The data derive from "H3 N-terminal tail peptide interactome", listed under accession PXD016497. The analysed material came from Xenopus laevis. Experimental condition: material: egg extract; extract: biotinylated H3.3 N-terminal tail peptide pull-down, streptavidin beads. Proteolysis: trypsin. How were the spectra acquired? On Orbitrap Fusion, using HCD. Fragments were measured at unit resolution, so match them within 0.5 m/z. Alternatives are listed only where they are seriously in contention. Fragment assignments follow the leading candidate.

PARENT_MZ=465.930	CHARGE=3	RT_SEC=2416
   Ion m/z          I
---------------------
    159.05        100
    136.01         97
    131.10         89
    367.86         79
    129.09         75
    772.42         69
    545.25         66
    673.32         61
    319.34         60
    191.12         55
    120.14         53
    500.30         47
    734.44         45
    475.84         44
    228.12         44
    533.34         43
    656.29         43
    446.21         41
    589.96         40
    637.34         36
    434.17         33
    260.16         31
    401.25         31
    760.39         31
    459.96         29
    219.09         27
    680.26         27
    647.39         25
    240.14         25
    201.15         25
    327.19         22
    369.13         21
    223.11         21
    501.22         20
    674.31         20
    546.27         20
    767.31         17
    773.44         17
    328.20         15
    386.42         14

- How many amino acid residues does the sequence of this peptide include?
  Residue count: 11.

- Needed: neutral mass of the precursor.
  1394.768 Da, i.e. (m/z − 1.00728) × 3.

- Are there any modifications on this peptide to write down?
  Modifications to report: none.

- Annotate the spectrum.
  401.25  y3
201.15  y3++
500.30  y4
637.34  y5
319.34  y5++
734.44  y6
367.86  y6++
240.14  b2-NH3
369.13  b3-NH3
459.96  parent-H2O+++
136.01  imm. Y
501.22  y4 isotope

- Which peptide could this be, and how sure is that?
  QQEIYPHVLLR
Confidence: 99%